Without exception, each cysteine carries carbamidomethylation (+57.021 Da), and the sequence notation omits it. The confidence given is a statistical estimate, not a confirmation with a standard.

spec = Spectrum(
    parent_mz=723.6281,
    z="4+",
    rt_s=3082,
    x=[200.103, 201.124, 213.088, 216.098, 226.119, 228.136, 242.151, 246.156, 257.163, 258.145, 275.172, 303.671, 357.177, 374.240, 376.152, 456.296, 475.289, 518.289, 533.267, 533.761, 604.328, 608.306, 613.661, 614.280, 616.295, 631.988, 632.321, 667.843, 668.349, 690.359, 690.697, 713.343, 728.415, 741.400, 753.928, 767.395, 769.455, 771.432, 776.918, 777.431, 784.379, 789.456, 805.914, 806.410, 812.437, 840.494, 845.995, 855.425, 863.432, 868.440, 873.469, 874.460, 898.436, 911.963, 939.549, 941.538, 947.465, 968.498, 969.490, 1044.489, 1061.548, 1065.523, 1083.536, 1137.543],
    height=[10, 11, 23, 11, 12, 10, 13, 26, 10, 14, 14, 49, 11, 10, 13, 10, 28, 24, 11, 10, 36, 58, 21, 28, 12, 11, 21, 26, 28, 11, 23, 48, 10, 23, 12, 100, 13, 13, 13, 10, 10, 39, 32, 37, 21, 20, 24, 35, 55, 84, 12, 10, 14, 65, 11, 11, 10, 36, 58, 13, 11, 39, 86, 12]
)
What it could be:
1. NAPAGSETAVAALKSALNAANTTYETVQK (prob. 0.90)
Precursor mass error: +5.6 ppm
Bonds covered: 11 of 28
Neutral mass: 2890.483 Da
Order not shown by the fragments: N1-V10, A11-K14, S15-L17, N18-A20, Q28-K29
Ions assigned:
y2+ 275.172
y3+ 374.240
y4+ 475.289
y5+ 604.328
y6+ 767.395
y7+ 868.440
y8+ 969.490
y9+ 1083.536
y15++ 805.914
b10+ 898.436
b17++ 776.918
y2-H2O+ 257.163
y2-NH3+ 258.145
y9-H2O+ 1065.523
y9-H2O++ 533.267
y9-NH3++ 533.761
y10-NH3+ 1137.543
int. AGS 216.098
int. PAG 226.119
int. AVA 242.151
y15++ isotope 806.410

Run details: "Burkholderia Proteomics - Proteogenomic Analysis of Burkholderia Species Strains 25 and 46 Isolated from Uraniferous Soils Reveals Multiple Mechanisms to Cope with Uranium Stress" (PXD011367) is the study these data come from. The sample under study is from Burkholderia sp. H5.7(2011). The sample: strain: SRS-46; genome: SAMN08567954; material: cells; treatment: uranyl nitrate; dose: 1000 µM uranium; time: 1 day; medium: 4 M medium with 0.04% yeast extract. The proteins had been digested by trypsin. The instrument was Q Exactive.